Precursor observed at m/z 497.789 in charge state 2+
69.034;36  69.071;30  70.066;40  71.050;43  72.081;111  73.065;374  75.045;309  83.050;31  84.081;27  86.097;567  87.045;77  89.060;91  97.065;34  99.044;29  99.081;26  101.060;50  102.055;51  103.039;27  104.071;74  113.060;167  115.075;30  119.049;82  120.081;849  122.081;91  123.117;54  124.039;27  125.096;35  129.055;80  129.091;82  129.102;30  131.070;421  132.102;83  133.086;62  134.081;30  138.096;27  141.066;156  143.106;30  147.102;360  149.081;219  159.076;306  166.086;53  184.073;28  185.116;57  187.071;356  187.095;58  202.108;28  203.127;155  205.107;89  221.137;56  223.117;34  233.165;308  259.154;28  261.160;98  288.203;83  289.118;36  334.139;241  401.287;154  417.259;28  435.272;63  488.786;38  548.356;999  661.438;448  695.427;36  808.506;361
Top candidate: GEFIFLRL [0.80] or DAFLLRFL [0.15]
Neutral mass: 993.563 Da
Identified fragments for the first candidate: 86.10 [imm L/I], 102.06 [imm E], 120.08 [imm F], 132.10 [y1], 159.08 [a2], 187.07 [b2], 233.17 [int(FI-CO)], 261.16 [int(FI)], 288.20 [y2], 334.14 [b3], 401.29 [y3], 417.26 [int(FLR)], 488.79 [p-H2O^2], 548.36 [y4], 661.44 [y5], 808.51 [y6]

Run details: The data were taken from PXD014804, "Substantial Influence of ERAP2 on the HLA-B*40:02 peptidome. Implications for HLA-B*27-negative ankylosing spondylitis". Species: Homo sapiens. Sample conditions: strain: HMy2.C1R transfected with HLA-B*40:02; material: B lymphoblastoid cells; extract: HLA class I-bound peptides (W6/32 immunoaffinity, acid elution). Was there a digestion step? No, the peptides were measured without protease treatment. The mass spectrometer used was Q Exactive, with HCD as the fragmentation method.